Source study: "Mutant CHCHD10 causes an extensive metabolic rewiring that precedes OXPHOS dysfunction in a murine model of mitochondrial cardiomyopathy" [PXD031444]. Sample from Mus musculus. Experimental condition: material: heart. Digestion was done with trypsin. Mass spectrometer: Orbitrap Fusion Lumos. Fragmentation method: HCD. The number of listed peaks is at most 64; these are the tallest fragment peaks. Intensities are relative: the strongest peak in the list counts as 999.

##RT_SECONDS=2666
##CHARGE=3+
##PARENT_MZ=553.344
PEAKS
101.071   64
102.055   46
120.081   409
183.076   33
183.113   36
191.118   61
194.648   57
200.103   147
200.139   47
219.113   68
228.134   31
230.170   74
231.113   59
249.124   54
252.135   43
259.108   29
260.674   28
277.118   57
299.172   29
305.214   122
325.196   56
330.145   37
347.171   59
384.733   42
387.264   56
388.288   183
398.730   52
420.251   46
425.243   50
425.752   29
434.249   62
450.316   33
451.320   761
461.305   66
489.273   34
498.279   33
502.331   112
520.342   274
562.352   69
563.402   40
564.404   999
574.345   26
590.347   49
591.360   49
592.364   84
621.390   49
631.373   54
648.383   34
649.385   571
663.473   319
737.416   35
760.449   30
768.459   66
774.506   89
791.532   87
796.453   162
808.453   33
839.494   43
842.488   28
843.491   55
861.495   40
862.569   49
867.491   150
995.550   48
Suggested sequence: SK[TMTpro]EFAQVIK[TMTpro] (0.99)
Modifications: a TMTpro tag on K2 and a TMTpro tag on K9; Molecular formula: C64[13C]14H130N14[15N]4O20; Theoretical neutral mass: 1657.0060 Da; Matched intensity: 81%; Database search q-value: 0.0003; Species: Mus musculus
Peak labels:
m/z 564.404: y2
m/z 451.320: y1
m/z 649.385: b3
m/z 120.081: immonium F
m/z 663.473: y3
m/z 520.342: b2
m/z 796.453: b4
m/z 867.491: b5
m/z 200.103: internal AQ
m/z 305.214: whole tag
m/z 502.331: b2-H2O
m/z 774.506: y4-NH3
m/z 791.532: y4
m/z 562.352: internal K[TMTpro]E
m/z 219.113: internal FA
m/z 768.459: a4
m/z 101.071: immonium Q
m/z 434.249: b5(2+)
m/z 191.118: internal FA-CO
m/z 347.171: internal FAQ
m/z 277.118: internal EF
m/z 325.196: b3(2+)
m/z 631.373: b3-H2O
m/z 249.124: internal EF-CO
m/z 398.730: b4(2+)
m/z 425.243: b5-H2O(2+)
m/z 621.390: a3
m/z 862.569: y5
m/z 995.550: b6
m/z 200.139: internal QV-CO
m/z 102.055: immonium E
m/z 839.494: a5
m/z 489.273: b6-H2O(2+)
m/z 498.279: b6(2+)
m/z 228.134: internal QV
m/z 299.172: internal AQV
m/z 259.108: internal EF-H2O
m/z 260.674: b2(2+)